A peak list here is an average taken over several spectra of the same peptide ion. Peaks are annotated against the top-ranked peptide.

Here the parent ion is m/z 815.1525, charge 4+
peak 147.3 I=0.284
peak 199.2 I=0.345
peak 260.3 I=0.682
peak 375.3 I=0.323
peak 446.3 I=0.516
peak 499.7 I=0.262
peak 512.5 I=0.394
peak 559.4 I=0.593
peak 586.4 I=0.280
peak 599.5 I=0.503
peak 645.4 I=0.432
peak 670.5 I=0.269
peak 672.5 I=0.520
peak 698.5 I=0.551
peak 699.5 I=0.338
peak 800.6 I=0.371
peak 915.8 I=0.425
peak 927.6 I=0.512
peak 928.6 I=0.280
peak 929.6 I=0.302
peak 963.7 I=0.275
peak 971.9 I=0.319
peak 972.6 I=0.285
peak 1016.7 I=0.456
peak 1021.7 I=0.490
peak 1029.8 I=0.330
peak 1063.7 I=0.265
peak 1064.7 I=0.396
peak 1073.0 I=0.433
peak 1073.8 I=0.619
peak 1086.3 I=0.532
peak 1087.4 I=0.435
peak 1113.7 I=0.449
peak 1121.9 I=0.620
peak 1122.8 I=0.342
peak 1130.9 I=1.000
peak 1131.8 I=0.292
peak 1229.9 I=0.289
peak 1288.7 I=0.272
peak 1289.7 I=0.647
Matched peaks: 147.3: y1 | 260.3: y2 | 375.3: y3 | 446.3: y4 | 499.7: b9^2 | 512.5: b4 | 559.4: y5 | 599.5: b5 | 670.5: a6 | 672.5: y6 | 698.5: b6 | 800.6: y7 | 915.8: y16^2 | 927.6: b8 | 928.6: b8 13C | 929.6: y8 | 971.9: y17^2 | 1016.7: y9 | 1021.7: b18^2 | 1029.8: y18^2 | 1073.0: y19^2 | 1086.3: b19^2 | 1113.7: b10 | 1121.9: b20^2 | 1130.9: y20^2 | 1229.9: b22^2
Hits:
- IREISVDNADSDLNNRNDEASEQLLADLK - near certain
Modifications: none
Elemental formula: C133H221N41O54
Monoisotopic mass: 3256.5808 Da
Matched intensity: 69%
Bonds covered: 20 of 28

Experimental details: Source species: Zea mays. Fragmentation: HCD. Fragment tolerance: 0.5 m/z.